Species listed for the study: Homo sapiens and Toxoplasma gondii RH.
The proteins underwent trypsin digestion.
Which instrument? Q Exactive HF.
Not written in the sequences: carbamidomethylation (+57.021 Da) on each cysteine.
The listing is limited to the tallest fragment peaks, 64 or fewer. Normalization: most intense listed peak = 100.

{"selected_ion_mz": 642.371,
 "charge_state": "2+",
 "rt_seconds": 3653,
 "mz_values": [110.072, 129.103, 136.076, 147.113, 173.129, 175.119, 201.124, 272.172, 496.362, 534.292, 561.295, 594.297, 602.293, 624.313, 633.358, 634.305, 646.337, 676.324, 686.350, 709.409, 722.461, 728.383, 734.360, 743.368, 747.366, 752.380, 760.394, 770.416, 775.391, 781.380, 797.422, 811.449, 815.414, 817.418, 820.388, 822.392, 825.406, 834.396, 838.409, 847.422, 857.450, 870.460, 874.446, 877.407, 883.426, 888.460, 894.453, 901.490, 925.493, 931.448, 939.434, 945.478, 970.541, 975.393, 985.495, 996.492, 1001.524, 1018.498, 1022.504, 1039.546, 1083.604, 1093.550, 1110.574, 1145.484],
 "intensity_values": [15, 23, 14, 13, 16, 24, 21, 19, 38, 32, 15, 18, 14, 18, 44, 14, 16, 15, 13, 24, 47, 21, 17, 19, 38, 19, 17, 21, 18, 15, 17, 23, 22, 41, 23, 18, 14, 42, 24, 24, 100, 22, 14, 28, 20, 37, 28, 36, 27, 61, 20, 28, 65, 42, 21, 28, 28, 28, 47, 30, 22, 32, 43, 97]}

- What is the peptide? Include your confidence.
  SLLLSHVASTQK
How sure: 0.99

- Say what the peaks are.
  H immonium 110.07
y(1)-H2O 129.10
y(1) 147.11
a(2) 173.13
b(2) 201.12
y(5) 534.29
y(6) 633.36
y(7) 770.42
y(8) 857.45
y(9) 970.54

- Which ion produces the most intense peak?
  m/z 857.450 represents y(8), namely the last 8 residues (SHVASTQK), charge 1+.